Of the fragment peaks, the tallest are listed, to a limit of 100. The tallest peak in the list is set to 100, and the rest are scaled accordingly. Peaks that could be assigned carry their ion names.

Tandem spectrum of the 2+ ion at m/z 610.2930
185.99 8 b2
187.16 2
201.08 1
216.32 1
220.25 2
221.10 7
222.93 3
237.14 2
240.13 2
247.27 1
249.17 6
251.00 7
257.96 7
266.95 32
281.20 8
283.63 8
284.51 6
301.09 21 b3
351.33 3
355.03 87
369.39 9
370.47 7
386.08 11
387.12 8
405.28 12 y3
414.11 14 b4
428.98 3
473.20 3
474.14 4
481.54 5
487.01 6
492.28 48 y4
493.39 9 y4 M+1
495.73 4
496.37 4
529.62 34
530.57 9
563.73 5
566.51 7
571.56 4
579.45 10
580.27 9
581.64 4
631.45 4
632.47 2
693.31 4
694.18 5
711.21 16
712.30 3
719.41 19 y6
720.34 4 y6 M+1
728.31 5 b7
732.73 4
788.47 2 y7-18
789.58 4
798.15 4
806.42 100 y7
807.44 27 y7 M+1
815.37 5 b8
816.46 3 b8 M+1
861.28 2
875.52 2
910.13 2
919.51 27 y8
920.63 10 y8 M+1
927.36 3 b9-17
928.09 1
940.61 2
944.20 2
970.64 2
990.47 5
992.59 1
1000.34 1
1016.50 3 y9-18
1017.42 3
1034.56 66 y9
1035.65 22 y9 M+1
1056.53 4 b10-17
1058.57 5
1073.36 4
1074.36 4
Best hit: GQDISNLSEEK
P(correct): 99%
PTMs: none; Precursor error: -1.1 ppm; Backbone bonds with an ion: 6 of 10; Protein match: Oligopeptide transport ATP-binding protein AppF (appF, P42065); Position in protein: 81-91; Organism: Bacillus subtilis; Measured neutral mass: 1218.571 Da; Order not fixed by the main ion series: G1-Q2, N6-L7, E9-K11

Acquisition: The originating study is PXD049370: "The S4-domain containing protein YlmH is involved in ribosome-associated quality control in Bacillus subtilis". The origin of the sample is Bacillus subtilis subsp. subtilis str. 168. Enzymatic digestion was performed using trypsin. Acquired on Q Exactive Plus. Fragment masses are of low resolution, good to about 0.5 m/z.